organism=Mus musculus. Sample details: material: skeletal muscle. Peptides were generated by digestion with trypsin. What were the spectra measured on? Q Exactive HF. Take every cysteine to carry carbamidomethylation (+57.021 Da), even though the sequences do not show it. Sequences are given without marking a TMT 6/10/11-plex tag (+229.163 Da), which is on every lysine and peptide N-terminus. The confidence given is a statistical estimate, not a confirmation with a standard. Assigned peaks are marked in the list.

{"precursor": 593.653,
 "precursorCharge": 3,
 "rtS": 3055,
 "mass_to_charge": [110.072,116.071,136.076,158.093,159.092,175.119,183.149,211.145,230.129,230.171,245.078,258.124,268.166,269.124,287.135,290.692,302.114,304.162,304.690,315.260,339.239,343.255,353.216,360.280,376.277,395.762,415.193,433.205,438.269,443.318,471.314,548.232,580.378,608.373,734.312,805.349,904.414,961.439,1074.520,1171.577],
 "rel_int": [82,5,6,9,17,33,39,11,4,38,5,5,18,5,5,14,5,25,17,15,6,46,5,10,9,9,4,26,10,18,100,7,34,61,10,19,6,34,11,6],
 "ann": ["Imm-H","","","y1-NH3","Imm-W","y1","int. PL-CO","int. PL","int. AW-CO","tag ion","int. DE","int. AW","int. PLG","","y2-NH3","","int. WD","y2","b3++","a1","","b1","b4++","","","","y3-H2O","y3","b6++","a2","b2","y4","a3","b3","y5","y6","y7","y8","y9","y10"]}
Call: LQHPLGVAWDEER
Estimated confidence: almost certain
Monoisotopic mass: 1777.9314 Da
Matched intensity: 92%
Cleavages seen: 12 of 12
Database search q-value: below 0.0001
Precursor neutral mass: 1777.937 Da
Residues whose order the peaks leave open: none